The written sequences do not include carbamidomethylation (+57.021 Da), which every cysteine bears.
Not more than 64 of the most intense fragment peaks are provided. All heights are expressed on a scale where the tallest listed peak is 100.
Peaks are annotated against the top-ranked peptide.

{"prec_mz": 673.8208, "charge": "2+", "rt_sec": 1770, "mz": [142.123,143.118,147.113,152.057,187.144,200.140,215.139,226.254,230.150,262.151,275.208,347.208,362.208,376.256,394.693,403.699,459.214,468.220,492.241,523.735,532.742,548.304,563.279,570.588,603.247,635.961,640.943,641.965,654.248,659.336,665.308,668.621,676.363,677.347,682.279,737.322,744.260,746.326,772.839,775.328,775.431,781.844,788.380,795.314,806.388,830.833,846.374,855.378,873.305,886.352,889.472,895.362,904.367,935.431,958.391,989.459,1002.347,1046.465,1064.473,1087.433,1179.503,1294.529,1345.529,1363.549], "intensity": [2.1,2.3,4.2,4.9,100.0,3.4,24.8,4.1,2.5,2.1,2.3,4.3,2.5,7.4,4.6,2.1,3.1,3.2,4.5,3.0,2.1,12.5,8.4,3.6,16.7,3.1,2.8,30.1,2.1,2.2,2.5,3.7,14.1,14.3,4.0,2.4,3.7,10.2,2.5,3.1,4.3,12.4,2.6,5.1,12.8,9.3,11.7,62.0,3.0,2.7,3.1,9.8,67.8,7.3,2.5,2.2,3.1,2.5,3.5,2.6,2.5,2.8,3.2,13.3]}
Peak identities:
262.151: y2 +SR
492.241: y4 +TE
563.279: y5 +A
676.363: y6 +L
775.431: y7 +V
889.472: y8 +N
659.336: y6-NH3
654.248: b6-NH3
665.308: p-NH3++
Assignment: DNNNNVLATESR - 99%
Modifications: none
Molecular formula: C52H87N19O23
Precursor error: +3.6 ppm
Cleavages seen: 6 of 11
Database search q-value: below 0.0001
Stretches of unproven order: D1-N4, T9-E10, S11-R12

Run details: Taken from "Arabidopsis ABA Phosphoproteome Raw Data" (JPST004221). The origin of the sample is Arabidopsis thaliana. Sample details: strain: Col-0; genotype: wild type; material: shoot; treatment: abscisic acid (ABA); dose: 50 µM; time: 90 min; extract: phosphopeptide enrichment (HAMMOC). Protease used: trypsin. Fragmentation by HCD; spectra measured on Q Exactive.